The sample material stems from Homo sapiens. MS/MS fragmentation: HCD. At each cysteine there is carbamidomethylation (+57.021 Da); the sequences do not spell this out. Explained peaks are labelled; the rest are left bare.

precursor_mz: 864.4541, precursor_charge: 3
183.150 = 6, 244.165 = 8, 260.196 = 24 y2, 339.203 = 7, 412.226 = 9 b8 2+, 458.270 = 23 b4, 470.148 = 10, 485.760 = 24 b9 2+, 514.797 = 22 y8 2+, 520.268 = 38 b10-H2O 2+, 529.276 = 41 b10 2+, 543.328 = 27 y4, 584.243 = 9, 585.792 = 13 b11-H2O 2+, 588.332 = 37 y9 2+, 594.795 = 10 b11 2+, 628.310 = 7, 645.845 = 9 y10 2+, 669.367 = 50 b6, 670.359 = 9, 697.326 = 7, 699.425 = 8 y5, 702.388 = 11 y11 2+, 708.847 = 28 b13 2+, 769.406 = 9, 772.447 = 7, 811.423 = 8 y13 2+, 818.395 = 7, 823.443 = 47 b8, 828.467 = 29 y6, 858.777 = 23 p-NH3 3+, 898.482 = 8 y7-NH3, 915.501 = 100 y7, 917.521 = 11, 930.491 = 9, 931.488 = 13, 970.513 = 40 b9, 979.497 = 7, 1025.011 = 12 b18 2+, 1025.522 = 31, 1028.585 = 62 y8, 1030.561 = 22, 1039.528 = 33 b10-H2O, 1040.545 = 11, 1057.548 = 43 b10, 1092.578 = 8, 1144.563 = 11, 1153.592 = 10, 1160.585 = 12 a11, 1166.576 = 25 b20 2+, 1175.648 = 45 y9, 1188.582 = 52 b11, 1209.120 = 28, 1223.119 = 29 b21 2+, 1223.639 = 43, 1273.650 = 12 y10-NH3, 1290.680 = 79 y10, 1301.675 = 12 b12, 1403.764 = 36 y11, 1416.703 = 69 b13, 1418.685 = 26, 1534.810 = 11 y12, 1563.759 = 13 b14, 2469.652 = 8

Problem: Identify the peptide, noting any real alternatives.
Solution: STIRPNPGFSMLDFLSERPWIK [very high]

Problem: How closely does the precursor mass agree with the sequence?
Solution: Theory gives m/z 864.4528; the error is then +1.5 ppm.

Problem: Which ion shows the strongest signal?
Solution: What appears at m/z 915.501 is y7, namely the last 7 residues (SERPWIK), charge 1+.

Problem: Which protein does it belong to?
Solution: Adipocyte plasma membrane-associated protein (APMAP, Q9HDC9), residues 321 to 342.